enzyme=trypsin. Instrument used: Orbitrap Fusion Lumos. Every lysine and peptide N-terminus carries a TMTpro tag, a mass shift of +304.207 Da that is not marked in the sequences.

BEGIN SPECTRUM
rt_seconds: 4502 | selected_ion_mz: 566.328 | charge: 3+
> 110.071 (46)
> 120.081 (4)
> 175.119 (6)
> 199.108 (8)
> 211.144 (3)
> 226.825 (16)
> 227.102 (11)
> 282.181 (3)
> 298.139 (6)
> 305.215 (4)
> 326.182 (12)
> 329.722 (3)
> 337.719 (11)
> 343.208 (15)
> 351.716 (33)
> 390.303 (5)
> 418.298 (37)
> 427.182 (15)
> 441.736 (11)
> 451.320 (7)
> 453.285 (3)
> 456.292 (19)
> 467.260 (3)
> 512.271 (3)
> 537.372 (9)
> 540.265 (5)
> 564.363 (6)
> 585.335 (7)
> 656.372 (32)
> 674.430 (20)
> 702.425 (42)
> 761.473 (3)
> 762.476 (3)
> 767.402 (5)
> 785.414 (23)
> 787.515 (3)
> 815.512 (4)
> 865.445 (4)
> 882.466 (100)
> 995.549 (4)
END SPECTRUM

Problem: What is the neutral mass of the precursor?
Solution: 1695.962 Da = 3 × (m/z − 1.00728).

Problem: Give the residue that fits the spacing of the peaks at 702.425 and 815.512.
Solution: Spacing 113.087 -> leucine or isoleucine (L/I), residue mass 113.084.

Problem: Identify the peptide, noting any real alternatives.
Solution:
#1 LFHIPEAEIPAR	very high

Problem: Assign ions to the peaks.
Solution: 110.071 (Imm-H), 120.081 (Imm-F), 175.119 (y1), 199.108 (internal-PE-CO), 211.144 (internal-IP), 227.102 (internal-PE), 282.181 (internal-IPA), 298.139 (internal-PEA), 305.215 (cleaved tag), 326.182 (y3-NH3), 343.208 (y3), 351.716 (b3^2), 390.303 (a1), 418.298 (b1), 427.182 (internal-PEAE), 441.736 (y8^2), 456.292 (y4), 537.372 (a2), 540.265 (internal-PEAEI), 585.335 (y5), 656.372 (y6), 674.430 (a3), 702.425 (b3), 767.402 (y7-H2O), 785.414 (y7), 787.515 (a4), 815.512 (b4), 865.445 (y8-NH3), 882.466 (y8), 995.549 (y9)

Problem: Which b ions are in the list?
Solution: b1, b3 and b4.